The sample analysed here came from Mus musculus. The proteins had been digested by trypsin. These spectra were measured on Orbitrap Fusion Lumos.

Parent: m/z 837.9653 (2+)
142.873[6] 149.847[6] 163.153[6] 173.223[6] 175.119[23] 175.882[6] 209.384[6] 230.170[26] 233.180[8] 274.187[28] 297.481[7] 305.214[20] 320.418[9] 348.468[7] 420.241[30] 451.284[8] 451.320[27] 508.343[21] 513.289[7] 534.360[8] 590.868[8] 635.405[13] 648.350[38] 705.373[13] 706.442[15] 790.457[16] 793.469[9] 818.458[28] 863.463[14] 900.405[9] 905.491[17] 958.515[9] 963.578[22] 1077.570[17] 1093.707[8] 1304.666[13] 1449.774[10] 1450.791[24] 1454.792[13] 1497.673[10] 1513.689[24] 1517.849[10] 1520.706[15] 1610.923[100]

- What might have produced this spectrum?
  [TMTpro]-DIDGLSATM[Oxidation]K[TMTpro] 0.99

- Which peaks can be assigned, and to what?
  648.350: b3, 420.241: b1, 818.458: b5, 451.320: y1, 963.578: y7-64, 305.214: tag ion, 905.491: b6, 1077.570: b8, 790.457: a5, 706.442: y4-64, 705.373: b4, 635.405: y3-64, 958.515: b7-18, 793.469: y5-64, 534.360: y2-64

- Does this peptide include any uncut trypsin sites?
  Missed sites: 0.

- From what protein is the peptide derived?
  Mitochondrial potassium channel (Ccdc51, Q3URS9), residues 290 to 299.